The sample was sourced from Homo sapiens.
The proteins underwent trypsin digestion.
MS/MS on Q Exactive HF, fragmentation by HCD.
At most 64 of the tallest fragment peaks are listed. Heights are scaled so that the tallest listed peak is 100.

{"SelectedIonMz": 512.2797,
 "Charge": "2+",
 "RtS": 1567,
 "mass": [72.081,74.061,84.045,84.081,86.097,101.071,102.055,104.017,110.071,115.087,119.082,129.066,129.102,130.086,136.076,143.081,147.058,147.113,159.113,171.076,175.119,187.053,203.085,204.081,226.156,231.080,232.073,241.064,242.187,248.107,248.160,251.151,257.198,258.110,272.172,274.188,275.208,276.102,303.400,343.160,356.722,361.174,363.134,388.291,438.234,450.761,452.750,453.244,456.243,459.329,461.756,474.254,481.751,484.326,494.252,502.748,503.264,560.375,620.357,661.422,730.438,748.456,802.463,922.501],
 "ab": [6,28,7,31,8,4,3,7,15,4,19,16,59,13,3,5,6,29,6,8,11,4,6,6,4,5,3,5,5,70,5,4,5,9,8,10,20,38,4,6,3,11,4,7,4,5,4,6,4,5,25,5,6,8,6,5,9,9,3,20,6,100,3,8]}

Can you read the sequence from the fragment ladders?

The precursor is at m/z 512.2797, its charge is 2+, and its neutral mass is 1022.545 Da.

y series from the C-terminal end, starting value H2O + H+ (19.018):
y1 147.113: +128.095 = K
y2 275.208: +128.095 = K
y3 388.291: +113.083 = L/I
y4 459.329: +71.038 = A
y5 560.375: +101.046 = T
y6 661.422: +101.047 = T
y7 748.456: +87.034 = S
y8 922.501: +174.045 = C(+71.04)
Beyond the last y ion, up to the whole peptide (MH+): 101.05 = T

Here is the b series, read from the N-terminus and starting from a proton (1.007):
b2 276.102: +275.095 = a gap that could be C(+71.04) + T, or M(+15.99) + Q
b3 363.134: +87.032 = S

The match is TC(+71.04)STTALKK (calculated mass 1022.543 Da). The mass differences alone cannot distinguish L from I.

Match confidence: 0.99
Fragment ions:
m/z 74.061: a1
m/z 84.081: immonium K-NH3
m/z 86.097: immonium L/I
m/z 129.102: y1-H2O
m/z 130.086: y1-NH3
m/z 147.113: y1
m/z 242.187: internal-LK
m/z 248.107: a2
m/z 257.198: y2-H2O
m/z 275.208: y2
m/z 276.102: b2
m/z 361.174: internal-STTA
m/z 363.134: b3
m/z 388.291: y3
m/z 452.750: y8-H2O 2+
m/z 453.244: y8-NH3 2+
m/z 459.329: y4
m/z 461.756: y8 2+
m/z 560.375: y5
m/z 661.422: y6
m/z 748.456: y7
m/z 922.501: y8